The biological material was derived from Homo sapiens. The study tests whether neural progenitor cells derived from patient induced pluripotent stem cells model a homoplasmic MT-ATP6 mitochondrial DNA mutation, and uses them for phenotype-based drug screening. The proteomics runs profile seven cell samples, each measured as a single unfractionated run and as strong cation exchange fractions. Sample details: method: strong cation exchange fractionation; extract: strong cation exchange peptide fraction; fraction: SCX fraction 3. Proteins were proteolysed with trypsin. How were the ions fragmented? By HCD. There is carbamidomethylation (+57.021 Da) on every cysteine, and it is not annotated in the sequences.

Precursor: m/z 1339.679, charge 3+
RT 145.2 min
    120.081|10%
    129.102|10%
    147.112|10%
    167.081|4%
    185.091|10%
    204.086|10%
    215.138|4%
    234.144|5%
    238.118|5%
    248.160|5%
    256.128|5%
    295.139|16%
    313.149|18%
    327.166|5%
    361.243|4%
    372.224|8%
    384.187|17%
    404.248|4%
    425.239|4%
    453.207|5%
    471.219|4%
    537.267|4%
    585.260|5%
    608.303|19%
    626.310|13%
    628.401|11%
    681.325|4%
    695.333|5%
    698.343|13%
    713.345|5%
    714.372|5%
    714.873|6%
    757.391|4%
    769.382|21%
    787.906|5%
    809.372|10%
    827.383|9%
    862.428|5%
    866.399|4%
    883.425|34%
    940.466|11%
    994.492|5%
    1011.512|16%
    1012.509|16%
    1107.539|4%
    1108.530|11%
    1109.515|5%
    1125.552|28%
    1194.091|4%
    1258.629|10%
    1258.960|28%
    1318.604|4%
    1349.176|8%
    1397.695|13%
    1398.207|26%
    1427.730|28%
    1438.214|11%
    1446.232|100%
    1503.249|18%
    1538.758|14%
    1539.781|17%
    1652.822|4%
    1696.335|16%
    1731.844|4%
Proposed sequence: ELPSQASGGLANPPPVNLEDSLDEDLIRNPASSVEAVSK picked at isotope +1 (high)
Formula: C171H279N47O64; Share of listed intensity explained: 66%; Cleavages seen: 13 of 38; Source protein: Ubinuclein-1 (UBN1, Q9NPG3); Residues: 640-678; Protein's organism: Homo sapiens; Measured neutral mass: 4016.015 Da (M+1 peak)
Ions assigned: 1446.232 -> y27(2+) | 1125.552 -> b12 | 1258.960 -> y37(3+)+i | 1398.207 -> y26(2+)+i | 608.303 -> b6-H2O | 1503.249 -> y28(2+) | 313.149 -> int PSQ | 384.187 -> int PSQA | 1012.509 -> b11+i | 295.139 -> int PSQ-H2O | 1011.512 -> b11 | 1538.758 -> y29(2+) | 626.310 -> b6 | 1397.695 -> y26(2+) | 1108.530 -> b12-NH3 | 940.466 -> b10 | 1258.629 -> y37(3+) | 129.102 -> y1-H2O | 147.112 -> y1 | 809.372 -> b9-H2O | 185.091 -> int PS | 827.383 -> b9 | 1349.176 -> y25(2+) | 256.128 -> int PAS | 238.118 -> int PAS-H2O | 234.144 -> y2 | 695.333 -> b7-H2O | 994.492 -> b11-NH3 | 713.345 -> b7 | 167.081 -> int PS-H2O | 1194.091 -> y22(2+) | 1107.539 -> b12-H2O | 215.138 -> a2 | 471.219 -> int PSQAS | 537.267 -> b5-H2O | 404.248 -> y4